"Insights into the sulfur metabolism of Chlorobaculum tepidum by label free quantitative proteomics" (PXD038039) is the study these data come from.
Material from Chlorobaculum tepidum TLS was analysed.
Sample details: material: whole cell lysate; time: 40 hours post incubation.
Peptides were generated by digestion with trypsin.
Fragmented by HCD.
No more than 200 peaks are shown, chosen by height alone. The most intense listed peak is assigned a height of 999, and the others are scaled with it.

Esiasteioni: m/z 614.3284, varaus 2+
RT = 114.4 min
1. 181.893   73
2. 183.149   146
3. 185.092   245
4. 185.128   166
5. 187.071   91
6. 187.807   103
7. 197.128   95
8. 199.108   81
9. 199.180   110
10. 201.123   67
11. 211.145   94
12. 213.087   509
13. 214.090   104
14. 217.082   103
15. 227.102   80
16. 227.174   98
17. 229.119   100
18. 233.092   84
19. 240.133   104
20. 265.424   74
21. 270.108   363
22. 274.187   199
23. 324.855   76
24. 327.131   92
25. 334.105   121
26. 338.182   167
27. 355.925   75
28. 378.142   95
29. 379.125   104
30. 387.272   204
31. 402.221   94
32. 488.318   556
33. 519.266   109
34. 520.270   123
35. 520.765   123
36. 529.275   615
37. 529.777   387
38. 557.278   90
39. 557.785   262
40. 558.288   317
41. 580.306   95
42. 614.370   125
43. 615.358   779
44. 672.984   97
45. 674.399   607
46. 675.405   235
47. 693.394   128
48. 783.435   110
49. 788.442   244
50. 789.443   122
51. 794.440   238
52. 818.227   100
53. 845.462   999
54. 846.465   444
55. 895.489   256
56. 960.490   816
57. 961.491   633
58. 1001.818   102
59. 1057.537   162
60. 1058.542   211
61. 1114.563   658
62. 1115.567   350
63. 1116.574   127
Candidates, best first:
1. IGPDGNWTLVR (prob. 0.99)
Mods: none
Theoretical neutral mass: 1226.6408 Da
Cleavages seen: 9 of 10
From protein: Polyphosphate kinase 1 (ppk1, P58991)
Observed mass: 1226.642 Da
Order taken from the database: V10-R11
Ion assignments:
| m/z | ion |
|---|---|
| 185.092 | int PD-CO |
| 213.087 | int PD |
| 214.090 | int PD isotope |
| 270.108 | int GPD |
| 274.187 | y2 |
| 327.131 | int GPDG |
| 387.272 | y3 |
| 488.318 | y4 |
| 520.270 | y9-H2O++ |
| 529.275 | y9++ |
| 529.777 | y9++ isotope |
| 557.785 | y10++ |
| 558.288 | y10++ isotope |
| 674.399 | y5 |
| 675.405 | y5 isotope |
| 788.442 | y6 |
| 789.443 | y6 isotope |
| 845.462 | y7 |
| 846.465 | y7 isotope |
| 960.490 | y8 |
| 961.491 | y8 isotope |
| 1057.537 | y9 |
| 1058.542 | y9 isotope |
| 1114.563 | y10 |
| 1115.567 | y10 isotope |
| 1116.574 | y10 2nd isotope |